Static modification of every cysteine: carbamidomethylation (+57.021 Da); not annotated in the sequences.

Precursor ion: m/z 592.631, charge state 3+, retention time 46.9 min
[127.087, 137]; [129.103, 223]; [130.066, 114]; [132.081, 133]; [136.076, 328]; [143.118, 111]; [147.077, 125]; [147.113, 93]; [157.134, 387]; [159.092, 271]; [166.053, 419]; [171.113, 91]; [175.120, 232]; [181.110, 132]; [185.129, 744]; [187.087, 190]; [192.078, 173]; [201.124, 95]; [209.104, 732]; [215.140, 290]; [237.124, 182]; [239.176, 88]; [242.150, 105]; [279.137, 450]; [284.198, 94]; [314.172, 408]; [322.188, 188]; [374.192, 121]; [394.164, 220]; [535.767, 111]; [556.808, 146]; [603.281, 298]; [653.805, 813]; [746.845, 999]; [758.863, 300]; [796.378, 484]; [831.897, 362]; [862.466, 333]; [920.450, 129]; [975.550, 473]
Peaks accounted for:
143.118: internal AV-CO
157.134: a2
159.092: imm W
171.113: internal AV
175.120: y1
185.129: b2
284.198: b3
374.192: y6^2
603.281: y11^2
653.805: y12^2
746.845: y13^2
796.378: y14^2
831.897: y15^2
Likeliest peptide: IAVWTGNATDEEGTRR
How sure: very likely
Modifications: none
Calculated mass: 1774.8598 Da
Intensity explained: 44%
Bond coverage: 7 of 15
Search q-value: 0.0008
Measured neutral mass: 1774.871 Da
Residues whose order the peaks leave open: G6-D10, E11-R15

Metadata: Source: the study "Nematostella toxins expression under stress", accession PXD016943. Organism(s): Nematostella vectensis. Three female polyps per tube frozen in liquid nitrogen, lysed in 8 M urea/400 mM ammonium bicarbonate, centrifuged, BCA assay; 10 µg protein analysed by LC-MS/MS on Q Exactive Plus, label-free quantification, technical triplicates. The sample: material: whole polyps (3 females pooled); strain: North Carolina population; treatment: control (20 °C, normal conditions). Protein digestion was performed with trypsin. The fragmentation method was HCD.